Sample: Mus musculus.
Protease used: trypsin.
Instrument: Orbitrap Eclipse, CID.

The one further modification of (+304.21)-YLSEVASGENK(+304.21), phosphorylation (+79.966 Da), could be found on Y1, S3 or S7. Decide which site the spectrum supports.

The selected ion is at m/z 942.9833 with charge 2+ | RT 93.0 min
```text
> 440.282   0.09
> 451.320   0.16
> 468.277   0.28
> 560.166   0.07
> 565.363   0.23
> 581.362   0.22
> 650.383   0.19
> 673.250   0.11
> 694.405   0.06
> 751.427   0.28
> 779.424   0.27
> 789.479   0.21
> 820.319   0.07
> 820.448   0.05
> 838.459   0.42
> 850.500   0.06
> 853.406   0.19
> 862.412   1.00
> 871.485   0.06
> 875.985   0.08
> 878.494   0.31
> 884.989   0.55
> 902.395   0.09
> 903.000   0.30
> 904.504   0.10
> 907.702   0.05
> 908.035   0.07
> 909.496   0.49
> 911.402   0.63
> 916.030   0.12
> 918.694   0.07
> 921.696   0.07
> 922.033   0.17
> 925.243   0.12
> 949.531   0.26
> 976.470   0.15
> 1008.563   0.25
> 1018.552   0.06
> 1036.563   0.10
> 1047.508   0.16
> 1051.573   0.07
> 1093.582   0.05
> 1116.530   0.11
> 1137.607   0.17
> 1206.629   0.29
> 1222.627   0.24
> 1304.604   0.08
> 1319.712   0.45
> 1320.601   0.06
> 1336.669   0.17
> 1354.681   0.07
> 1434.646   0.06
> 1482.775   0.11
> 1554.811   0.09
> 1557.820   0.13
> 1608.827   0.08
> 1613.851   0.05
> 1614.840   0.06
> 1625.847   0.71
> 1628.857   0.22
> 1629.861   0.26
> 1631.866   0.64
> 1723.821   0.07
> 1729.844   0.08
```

It is S3, and not Y1, that fits b1 at 468.277, b2 at 581.362 and y9 at 1304.604. A modification at S3 accounts for y5 at 838.459, y6 at 909.496 and y7 at 1008.563, whereas one at S7 does not. It is on S3, making the peptide (+304.21)-YLS(+79.97)EVASGENK(+304.21).

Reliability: 99%
Matched peaks: 451.320 y1, 565.363 y2, 694.405 y3, 751.427 y4, 838.459 y5, 909.496 y6, 1008.563 y7, 1137.607 y8, 1304.604 y9, 468.277 b1, 581.362 b2, 976.470 b5, 1047.508 b6, 1320.601 b9, 1434.646 b10, 820.448 y5-H2O, 1206.629 y9-H3PO4, 1319.712 y10-H3PO4, 650.383 b3-H3PO4, 779.424 b4-H3PO4, 878.494 b5-H3PO4, 949.531 b6-H3PO4, 1036.563 b7-H3PO4, 1116.530 b7-H2O, 1093.582 b8-H3PO4, 1222.627 b9-H3PO4, 1336.669 b10-H3PO4, 440.282 a1